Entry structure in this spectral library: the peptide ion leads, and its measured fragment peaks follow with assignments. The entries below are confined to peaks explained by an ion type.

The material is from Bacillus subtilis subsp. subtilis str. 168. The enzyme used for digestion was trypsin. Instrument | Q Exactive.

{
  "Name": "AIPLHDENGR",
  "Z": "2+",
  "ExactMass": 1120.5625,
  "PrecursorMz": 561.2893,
  "mz_array": [727.312,937.449,157.134,110.072,590.255,183.148,475.224,211.144,840.389,175.119,185.128],
  "intensity_array": [1.00,0.99,0.55,0.41,0.34,0.33,0.21,0.19,0.10,0.09,0.07],
  "label": ["y6","y8","a2","Imm-H","y5","IP-CO internal","y4","IP internal","y7","y1","b2"]
}
P(correct): 99%

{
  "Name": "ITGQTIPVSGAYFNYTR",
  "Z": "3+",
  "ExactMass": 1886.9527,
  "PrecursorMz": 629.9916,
  "mz_array": [136.076,1078.493,700.340,120.081,863.399,553.275,197.128,215.139,187.145,175.119,483.258,596.335,287.136,276.167,1274.606,501.266,614.351,439.231,991.456,269.122,266.150,284.160,101.071,216.098,186.087,159.077,254.154,934.425,235.109,586.353],
  "intensity_array": [1.00,0.51,0.49,0.41,0.39,0.37,0.24,0.20,0.20,0.18,0.17,0.14,0.13,0.12,0.12,0.10,0.10,0.10,0.08,0.08,0.08,0.07,0.06,0.06,0.06,0.06,0.05,0.05,0.05,0.05],
  "label": ["Imm-Y","y9","y5","Imm-F","y6","y4","b2-H2O","b2","a2","y1","b5-H2O","b6-H2O","TGQ internal","y2","y11","b5","b6","y3","y8","TGQ-H2O internal","PVS-H2O internal","PVS internal","Imm-Q","SGA internal","GQ internal","TG internal","b3-H2O","y7","AY internal","a6"]
}
P(correct): 99%